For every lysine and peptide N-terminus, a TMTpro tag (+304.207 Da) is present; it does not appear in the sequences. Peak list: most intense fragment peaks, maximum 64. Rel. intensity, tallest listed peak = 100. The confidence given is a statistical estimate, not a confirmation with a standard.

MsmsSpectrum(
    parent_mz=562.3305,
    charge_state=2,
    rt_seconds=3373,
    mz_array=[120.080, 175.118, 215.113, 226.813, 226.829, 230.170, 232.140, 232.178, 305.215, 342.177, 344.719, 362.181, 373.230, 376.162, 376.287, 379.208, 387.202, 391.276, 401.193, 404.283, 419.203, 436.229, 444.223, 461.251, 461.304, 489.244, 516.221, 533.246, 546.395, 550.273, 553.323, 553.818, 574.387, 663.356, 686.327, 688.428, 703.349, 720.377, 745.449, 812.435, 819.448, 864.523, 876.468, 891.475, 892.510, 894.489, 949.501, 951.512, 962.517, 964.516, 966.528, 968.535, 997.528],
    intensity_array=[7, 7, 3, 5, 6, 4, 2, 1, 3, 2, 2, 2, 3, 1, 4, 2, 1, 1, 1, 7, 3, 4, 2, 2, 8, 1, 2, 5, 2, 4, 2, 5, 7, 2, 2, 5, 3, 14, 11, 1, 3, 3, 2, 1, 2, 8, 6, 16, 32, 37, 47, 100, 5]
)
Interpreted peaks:
| m/z | ion |
|---|---|
| 175.12 | y1 |
| 232.14 | y2 |
| 379.21 | y3 |
| 436.23 | y4 |
| 550.27 | y5 |
| 663.36 | y6 |
| 720.38 | y7 |
| 404.28 | b1 |
| 461.30 | b2 |
| 574.39 | b3 |
| 688.43 | b4 |
| 745.45 | b5 |
| 215.11 | y2-17 |
| 362.18 | y3-17 |
| 419.20 | y4-17 |
| 533.25 | y5-17 |
| 703.35 | y7-17 |
| 376.29 | a1 |
| 546.40 | a3 |
| 553.32 | precursor-18^2+ |
| 553.82 | precursor-17^2+ |
| 342.18 | GING internal |
| 376.16 | NGFG internal |
| 120.08 | imm. F |
| 305.22 | whole tag |
Peptide: VGINGFGR
Assignment confidence: 99%
Mods: only the fixed ones | Elemental formula: C44[13C]7H83N13[15N]2O13 | Theoretical neutral mass: 1122.6470 Da | Error: -0.5 ppm | Share of listed intensity explained: 28% | Backbone bonds with an ion: 7 of 7 | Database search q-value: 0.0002 | From protein: Glyceraldehyde-3-phosphate dehydrogenase (gapdh, Q6MP20) | Protein's organism: Bdellovibrio bacteriovorus | Neutral mass: 1122.646 Da

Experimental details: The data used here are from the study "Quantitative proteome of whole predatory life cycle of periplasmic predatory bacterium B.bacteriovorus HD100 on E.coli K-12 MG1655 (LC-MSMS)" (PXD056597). Taxon: Bdellovibrio bacteriovorus HD100. Sample details: strain: HD100 and K-12 MG1655; material: cell pellet; genotype: wild type; medium: Ca/HEPES buffer. Proteins were proteolysed with trypsin. The peptides were measured on Orbitrap Fusion Lumos.